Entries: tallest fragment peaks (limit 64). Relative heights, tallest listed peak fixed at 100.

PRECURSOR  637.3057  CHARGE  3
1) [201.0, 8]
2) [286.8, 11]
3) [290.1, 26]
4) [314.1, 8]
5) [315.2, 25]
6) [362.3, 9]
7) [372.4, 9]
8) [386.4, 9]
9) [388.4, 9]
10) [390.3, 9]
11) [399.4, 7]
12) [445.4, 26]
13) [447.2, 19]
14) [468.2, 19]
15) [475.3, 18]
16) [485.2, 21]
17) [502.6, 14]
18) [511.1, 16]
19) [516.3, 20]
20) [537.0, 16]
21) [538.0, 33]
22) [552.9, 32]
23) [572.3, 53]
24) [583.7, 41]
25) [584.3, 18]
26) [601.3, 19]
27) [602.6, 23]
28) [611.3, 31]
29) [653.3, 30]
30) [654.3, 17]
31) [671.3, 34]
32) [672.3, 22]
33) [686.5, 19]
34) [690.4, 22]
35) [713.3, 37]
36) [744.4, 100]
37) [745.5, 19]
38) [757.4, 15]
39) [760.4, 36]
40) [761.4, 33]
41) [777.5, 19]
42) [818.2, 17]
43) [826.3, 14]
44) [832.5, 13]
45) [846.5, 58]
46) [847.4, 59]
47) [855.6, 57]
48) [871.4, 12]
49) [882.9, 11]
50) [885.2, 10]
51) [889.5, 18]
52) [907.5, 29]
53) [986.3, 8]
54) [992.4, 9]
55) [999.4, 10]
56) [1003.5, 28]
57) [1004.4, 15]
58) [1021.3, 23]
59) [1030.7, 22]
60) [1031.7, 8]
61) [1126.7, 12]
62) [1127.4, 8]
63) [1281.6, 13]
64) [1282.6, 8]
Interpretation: TVNGISVFANYDGPGQDR
Match probability: 99%
Lower-ranked matches: none
Elemental formula: C82H124N24O29
Monoisotopic mass: 1908.8966 Da
Mass error: -0.7 ppm
Intensity explained: 55%
Cleavages seen: 9 of 17
Source protein: Uncharacterized protein YqjY (yqjY, P54562)
Taxon: Bacillus subtilis
Order not shown by the fragments: T1-V2, N3-I5, S6-V7, F8-A9, G13-P14, G15-Q16, D17-R18
Matched peaks:
  201.0 b2+
  286.8 y5++ or b6++
  290.1 y2+
  315.2 b3+ or y6++
  445.4 b9++
  468.2 b5-NH3+
  475.3 y4+
  485.2 b5+
  511.1 y9++
  572.3 y5+ or b6+
  583.7 b11++
  611.3 y6-H2O+ or y11-H2O++
  653.3 b7-H2O+
  654.3 b7-H2O+ M+1
  671.3 b7+
  713.3 y13++
  744.4 y7+
  745.5 y7+ M+1
  846.5 y16-H2O++
  855.6 y16++
  889.5 b9+
  907.5 y8+
  1003.5 b10+
  1004.4 b10+ M+1
  1021.3 y9+
  1281.6 b12+
  1282.6 b12+ M+1

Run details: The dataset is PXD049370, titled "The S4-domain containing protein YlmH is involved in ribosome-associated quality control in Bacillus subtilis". Organism: Bacillus subtilis subsp. subtilis str. 168. Conditions of this sample: strain: 168; material: cells; medium: LB; extract: anti-FLAG affinity pull-down, in-gel tryptic digest. Enzymatic digestion was performed using trypsin. Acquisition was done on Q Exactive Plus. Low-resolution MS/MS; allow 0.5 m/z on fragment masses.